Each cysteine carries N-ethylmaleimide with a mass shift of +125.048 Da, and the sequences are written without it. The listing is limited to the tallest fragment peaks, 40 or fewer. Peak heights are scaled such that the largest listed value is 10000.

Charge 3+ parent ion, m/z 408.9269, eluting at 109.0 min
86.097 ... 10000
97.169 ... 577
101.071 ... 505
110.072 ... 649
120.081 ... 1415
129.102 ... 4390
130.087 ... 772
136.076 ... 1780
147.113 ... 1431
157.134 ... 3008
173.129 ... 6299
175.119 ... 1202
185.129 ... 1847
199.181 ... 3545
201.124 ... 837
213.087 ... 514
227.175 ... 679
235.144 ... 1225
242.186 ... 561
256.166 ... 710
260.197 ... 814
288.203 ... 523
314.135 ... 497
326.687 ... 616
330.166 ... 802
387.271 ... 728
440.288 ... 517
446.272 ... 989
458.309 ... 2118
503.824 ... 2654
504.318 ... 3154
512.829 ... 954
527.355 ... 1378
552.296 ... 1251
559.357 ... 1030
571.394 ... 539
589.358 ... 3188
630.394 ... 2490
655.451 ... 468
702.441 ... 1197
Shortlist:
1) SLQQLKPLGLK (prob. 99%)
Mods: none | Monoisotopic mass: 1223.7602 Da | Error: -1.0 ppm | Intensity explained: 49% | Bonds covered: 5 of 10 | Precursor neutral mass: 1223.759 Da | Residues the ladder does not order: S1-L2, Q3-L5, P7-G9
Fragment annotation:
86.097 → immonium L/I
101.071 → immonium Q
129.102 → y_1-H2O
130.087 → y_1-NH3
147.113 → y_1
173.129 → a_2
201.124 → b_2
242.186 → y_2-H2O
260.197 → y_2
440.288 → y_8-NH3^2
446.272 → b_8-NH3^2
504.318 → y_9-NH3^2
512.829 → y_9^2
527.355 → y_5
655.451 → y_6

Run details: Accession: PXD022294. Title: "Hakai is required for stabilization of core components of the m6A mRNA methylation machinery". Origin (species): Drosophila melanogaster. Experimental condition: strain: S2R+; material: cells; genotype: control knockdown (lacZ dsRNA). The digesting enzyme was trypsin. Instrument used: Q Exactive Plus. Fragmentation used: HCD.